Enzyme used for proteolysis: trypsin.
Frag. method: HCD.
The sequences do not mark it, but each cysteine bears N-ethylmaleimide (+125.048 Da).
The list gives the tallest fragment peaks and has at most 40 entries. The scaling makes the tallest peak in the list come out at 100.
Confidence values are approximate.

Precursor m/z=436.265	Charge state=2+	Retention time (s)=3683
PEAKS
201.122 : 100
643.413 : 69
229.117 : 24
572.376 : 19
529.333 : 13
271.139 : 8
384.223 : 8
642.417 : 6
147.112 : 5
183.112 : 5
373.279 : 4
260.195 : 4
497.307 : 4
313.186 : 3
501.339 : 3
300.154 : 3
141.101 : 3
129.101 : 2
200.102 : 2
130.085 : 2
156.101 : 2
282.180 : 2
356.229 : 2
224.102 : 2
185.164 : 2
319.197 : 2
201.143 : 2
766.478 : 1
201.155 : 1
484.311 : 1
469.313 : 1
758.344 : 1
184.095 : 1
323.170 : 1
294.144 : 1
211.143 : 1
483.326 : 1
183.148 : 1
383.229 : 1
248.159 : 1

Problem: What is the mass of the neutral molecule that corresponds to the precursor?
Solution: M = (m/z − 1.00728) × 2 = 870.515 Da.

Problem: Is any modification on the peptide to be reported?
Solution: Modifications to report: none.

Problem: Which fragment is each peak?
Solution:
129.101,y1-H2O
130.085,y1-NH3
147.112,y1
200.102,internal AQ
201.122,a2
229.117,b2
260.195,y2
271.139,internal AAQ
300.154,b3
313.186,internal AQL
373.279,y3
384.223,internal LAAQ
483.326,y4-H2O
484.311,y4-NH3
501.339,y4
572.376,y5
643.413,y6

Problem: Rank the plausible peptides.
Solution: DLAAQLLK
Match probability: 0.99